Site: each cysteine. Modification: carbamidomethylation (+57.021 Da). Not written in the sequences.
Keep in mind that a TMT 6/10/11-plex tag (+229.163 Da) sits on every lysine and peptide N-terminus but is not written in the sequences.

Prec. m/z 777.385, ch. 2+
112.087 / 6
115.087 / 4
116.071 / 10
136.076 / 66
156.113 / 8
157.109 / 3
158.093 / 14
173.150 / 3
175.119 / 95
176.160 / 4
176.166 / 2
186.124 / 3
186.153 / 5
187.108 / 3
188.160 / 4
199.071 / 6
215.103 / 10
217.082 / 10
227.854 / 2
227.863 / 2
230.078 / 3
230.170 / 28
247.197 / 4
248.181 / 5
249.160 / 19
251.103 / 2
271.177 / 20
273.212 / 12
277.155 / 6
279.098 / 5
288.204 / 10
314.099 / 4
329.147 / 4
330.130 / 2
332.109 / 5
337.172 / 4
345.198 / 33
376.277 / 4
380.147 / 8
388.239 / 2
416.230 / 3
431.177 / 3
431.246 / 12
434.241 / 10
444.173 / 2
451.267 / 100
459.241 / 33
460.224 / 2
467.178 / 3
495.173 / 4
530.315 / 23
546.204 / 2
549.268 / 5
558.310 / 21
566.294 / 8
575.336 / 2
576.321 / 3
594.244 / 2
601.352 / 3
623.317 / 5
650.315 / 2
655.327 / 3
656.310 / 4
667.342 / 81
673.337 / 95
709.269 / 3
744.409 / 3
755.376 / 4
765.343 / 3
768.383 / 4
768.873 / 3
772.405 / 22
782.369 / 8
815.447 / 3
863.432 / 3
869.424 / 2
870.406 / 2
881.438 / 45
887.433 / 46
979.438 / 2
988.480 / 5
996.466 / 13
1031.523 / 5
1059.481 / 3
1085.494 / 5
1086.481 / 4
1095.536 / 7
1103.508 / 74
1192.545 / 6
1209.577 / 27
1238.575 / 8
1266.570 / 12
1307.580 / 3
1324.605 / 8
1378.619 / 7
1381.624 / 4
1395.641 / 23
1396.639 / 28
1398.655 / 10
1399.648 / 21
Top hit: DNVDVDTDYIR
Est. probability: 0.99
Alternatives: none close
PTMs: only the fixed ones
Molecular formula: C63[13C]4H105N16[15N]O25
Calculated monoisotopic mass: 1552.7572 Da
Backbone bonds with an ion: 10 of 10
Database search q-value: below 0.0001
Residues the ladder does not order: none
Fragment matches: 175.12 -> y1 | 288.20 -> y2 | 451.27 -> y3 | 566.29 -> y4 | 667.34 -> y5 | 782.37 -> y6 | 881.44 -> y7 | 996.47 -> y8 | 1095.54 -> y9 | 1209.58 -> y10 | 345.20 -> b1 | 459.24 -> b2 | 558.31 -> b3 | 673.34 -> b4 | 772.41 -> b5 | 887.43 -> b6 | 988.48 -> b7 | 1103.51 -> b8 | 1266.57 -> b9 | 157.11 -> y1-H2O | 158.09 -> y1-NH3 | 271.18 -> y2-NH3 | 434.24 -> y3-NH3 | 549.27 -> y4-NH3 | 650.32 -> y5-NH3 | 765.34 -> y6-NH3 | 863.43 -> y7-H2O | 979.44 -> y8-NH3 | 1192.55 -> y10-NH3 | 655.33 -> b4-H2O | 656.31 -> b4-NH3 | 755.38 -> b5-NH3 | 869.42 -> b6-H2O | 870.41 -> b6-NH3 | 1085.49 -> b8-H2O | 1086.48 -> b8-NH3 | 431.25 -> a2 | 530.32 -> a3 | 744.41 -> a5 | 1238.58 -> a9 | 768.38 -> precursor-H2O(2+) | 768.87 -> precursor-NH3(2+) | 187.11 -> internal-VD-CO | 199.07 -> internal-DT-H2O | 215.10 -> internal-VD | 217.08 -> internal-DT | 249.16 -> internal-YI-CO | 251.10 -> internal-DY-CO | 277.16 -> internal-YI | 279.10 -> internal-DY | 314.10 -> internal-DTD-H2O | 329.15 -> internal-NVD | 330.13 -> internal-DVD | 332.11 -> internal-DTD | 380.15 -> internal-TDY | 431.18 -> internal-DVDT | 495.17 -> internal-DTDY | 112.09 -> imm. R-NH3 | 136.08 -> imm. Y | 230.17 -> tag ion

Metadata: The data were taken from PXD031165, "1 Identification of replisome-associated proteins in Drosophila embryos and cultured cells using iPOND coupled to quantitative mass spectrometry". Origin (species): Drosophila melanogaster. Sample conditions: extract: iPOND streptavidin pull-down of EdU-labelled nascent chromatin; multiplexed conditions: EdU pulse and thymidine chase replicates. Proteins were cut into peptides with trypsin. Fragmented by HCD.